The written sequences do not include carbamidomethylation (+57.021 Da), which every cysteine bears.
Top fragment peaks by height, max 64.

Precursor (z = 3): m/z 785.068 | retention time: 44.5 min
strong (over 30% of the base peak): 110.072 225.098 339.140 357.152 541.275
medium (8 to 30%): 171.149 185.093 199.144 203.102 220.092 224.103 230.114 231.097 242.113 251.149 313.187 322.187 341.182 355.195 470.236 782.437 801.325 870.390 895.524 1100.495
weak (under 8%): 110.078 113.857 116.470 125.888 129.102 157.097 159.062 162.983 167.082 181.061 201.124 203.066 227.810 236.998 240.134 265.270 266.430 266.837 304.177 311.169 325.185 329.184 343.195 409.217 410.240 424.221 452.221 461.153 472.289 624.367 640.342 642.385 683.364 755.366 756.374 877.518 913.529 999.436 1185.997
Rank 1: VVTQLTGTLPSGVTEDDVAIHSN, confident
Chemical formula: C100H165N27O38
Theoretical neutral mass: 2352.1809 Da
Share of listed intensity explained: 85%
Taxon: Homo sapiens
Peak labels:
110.072: immonium H
129.102: int GV-CO
157.097: int GV
167.082: int PS-H2O
171.149: a2
185.093: int PS
199.144: b2
201.124: int VT
203.066: y2-NH3
203.102: int TE-CO
220.092: y2
224.103: int PSG-H2O
225.098: int HS
230.114: int TQ
231.097: int TE
242.113: int PSG
251.149: int IH
311.169: int VTQ-H2O
322.187: int AIH
325.185: int TQL-H2O
329.184: int VTQ
339.140: y3-H2O
341.182: int PSGV
343.195: int TQL
355.195: int LPSG
357.152: y3
409.217: int AIHS
410.240: b4-H2O
452.221: y4-H2O
461.153: int TEDD
470.236: y4
541.275: y5
624.367: b6-H2O
640.342: y6
642.385: b6
755.366: y7
782.437: b8-H2O
870.390: y8
895.524: b9-H2O
913.529: b9
999.436: y9
1100.495: y10

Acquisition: This sample is of Homo sapiens origin. Fragmentation type: HCD.